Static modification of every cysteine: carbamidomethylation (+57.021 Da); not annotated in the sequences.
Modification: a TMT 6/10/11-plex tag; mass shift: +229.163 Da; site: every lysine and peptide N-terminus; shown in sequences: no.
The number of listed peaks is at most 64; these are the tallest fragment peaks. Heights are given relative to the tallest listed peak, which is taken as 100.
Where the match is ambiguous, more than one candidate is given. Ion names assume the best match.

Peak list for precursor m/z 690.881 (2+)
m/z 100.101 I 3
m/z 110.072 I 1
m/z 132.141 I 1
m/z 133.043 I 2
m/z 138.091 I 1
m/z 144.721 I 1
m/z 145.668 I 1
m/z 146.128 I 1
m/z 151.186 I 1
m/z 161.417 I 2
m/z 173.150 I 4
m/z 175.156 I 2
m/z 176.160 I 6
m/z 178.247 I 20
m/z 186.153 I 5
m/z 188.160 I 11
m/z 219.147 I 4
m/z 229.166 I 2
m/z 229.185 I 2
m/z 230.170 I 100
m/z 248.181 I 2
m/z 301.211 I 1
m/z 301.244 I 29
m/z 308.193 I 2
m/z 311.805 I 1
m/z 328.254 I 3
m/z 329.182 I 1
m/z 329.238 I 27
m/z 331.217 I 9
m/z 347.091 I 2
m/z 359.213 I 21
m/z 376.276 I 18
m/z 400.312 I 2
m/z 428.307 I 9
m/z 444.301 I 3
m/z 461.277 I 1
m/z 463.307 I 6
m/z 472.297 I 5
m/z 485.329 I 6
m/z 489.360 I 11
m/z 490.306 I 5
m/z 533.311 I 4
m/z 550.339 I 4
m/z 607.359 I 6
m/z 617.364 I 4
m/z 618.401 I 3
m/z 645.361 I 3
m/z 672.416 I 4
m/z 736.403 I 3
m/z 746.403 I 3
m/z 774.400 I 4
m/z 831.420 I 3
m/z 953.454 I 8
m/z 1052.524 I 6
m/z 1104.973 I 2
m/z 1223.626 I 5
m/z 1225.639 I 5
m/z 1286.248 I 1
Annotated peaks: 376.276 y1+ | 463.307 y2+ | 550.339 y3+ | 607.359 y4+ | 736.403 y5+ | 953.454 y7+ | 1052.524 y8+ | 329.238 b1+ | 428.307 b2+ | 485.329 b3+ | 645.361 b4+ | 774.400 b5+ | 831.420 b6+ | 533.311 y3-NH3+ | 301.244 a1+ | 400.312 a2+ | 617.364 a4+ | 746.403 a5+ | 133.043 immonium C(cam) | 230.170 cleaved tag
Best match: VVGCEGSSK, probability 0.99
Modified residues: only the fixed ones; Formula: C52[13C]8H103N13[15N]2O19S; Stretches of unproven order: none

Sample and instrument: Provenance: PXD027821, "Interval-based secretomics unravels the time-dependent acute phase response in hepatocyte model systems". The sample analysed here came from Homo sapiens. Sample details: material: secretome (cell culture supernatant). The peptides come from proteins digested with trypsin. Instrument | Q Exactive.